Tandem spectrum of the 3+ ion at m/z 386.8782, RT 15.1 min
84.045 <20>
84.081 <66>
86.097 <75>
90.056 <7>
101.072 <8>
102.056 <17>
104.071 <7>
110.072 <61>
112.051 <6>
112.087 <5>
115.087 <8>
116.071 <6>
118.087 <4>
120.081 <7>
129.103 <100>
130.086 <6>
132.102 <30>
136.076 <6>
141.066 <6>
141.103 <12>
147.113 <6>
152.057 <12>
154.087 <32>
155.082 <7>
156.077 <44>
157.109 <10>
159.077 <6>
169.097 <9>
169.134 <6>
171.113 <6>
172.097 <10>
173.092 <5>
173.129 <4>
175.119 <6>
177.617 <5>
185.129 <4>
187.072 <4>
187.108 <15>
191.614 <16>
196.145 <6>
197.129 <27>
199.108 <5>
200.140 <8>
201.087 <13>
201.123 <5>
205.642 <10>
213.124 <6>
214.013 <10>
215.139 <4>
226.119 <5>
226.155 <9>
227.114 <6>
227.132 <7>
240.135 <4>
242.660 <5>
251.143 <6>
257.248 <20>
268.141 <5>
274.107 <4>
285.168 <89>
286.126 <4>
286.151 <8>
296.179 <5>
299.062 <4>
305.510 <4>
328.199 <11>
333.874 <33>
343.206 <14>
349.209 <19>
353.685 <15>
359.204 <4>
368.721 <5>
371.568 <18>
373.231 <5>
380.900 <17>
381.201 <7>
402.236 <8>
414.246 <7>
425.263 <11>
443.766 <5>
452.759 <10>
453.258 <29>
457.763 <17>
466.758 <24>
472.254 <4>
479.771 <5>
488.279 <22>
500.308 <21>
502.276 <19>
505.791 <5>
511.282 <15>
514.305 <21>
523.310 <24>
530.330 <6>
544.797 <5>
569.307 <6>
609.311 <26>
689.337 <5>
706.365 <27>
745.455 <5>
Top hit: RQPAPPREAH
Confidence: confident, 99%
Monoisotopic mass: 1157.6054 Da
Error: +6.4 ppm
Explained intensity: 32%
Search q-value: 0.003
Precursor neutral mass: 1157.613 Da
Peaks accounted for: 285.168 b2+ | 110.072 imm H | 156.077 y1+ | 453.258 b4+ | 706.365 y6+ | 609.311 y5+ | 466.758 b8++ | 84.045 imm E-H2O | 502.276 b9++ | 102.056 imm E | 191.614 b3++ | 353.685 y6++ | 425.263 a4+ | 402.236 b7++ | 101.072 imm Q | 381.201 precursor-NH3+++ | 227.132 b4++ | 227.114 y2+ | 268.141 b2-NH3+ | 112.087 imm R-NH3 | 689.337 y6-NH3+

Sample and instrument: The origin of the sample is Homo sapiens. The sample: strain: HAP1; material: cultured cells; extract: HLA class I immunopeptides (W6/32 immunoprecipitation). Protease: none. Instrument: Q Exactive HF (fragmentation by HCD).